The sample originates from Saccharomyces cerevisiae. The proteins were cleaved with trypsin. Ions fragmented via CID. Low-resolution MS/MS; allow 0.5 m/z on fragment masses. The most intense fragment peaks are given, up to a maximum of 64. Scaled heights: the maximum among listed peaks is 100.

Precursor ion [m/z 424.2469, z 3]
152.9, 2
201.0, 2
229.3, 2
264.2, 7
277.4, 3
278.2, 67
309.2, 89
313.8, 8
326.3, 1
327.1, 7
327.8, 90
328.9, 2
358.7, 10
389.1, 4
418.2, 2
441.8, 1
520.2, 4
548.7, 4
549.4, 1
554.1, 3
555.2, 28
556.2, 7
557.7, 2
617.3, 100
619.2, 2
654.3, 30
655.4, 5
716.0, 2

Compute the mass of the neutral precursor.
1269.719 Da, which is the difference m/z − 1.00728 multiplied by 3.

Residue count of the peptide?
Number of residues: 8.

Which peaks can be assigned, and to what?
389.1 (y3 +VDR) | 520.2 (y4 +M) | 617.3 (y5 +P) | 309.2 (y5^2) | 358.7 (y6^2 +V) | 555.2 (b2 +(itraq8)-LH) | 278.2 (b2^2) | 654.3 (b3 +V) | 327.8 (b3^2) | 548.7 (b7^2) | 556.2 (b2 M+1) | 655.4 (b3 M+1)

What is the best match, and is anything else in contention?
(itraq8)-LHVPMVDR
Confidence in the match: 99%

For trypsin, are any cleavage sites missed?
Zero missed sites.

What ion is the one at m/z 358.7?
Assignment for m/z 358.7: y6^2, i.e. the last 6 residues (VPMVDR), charge 2+.

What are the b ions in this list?
b2, b3 and b7.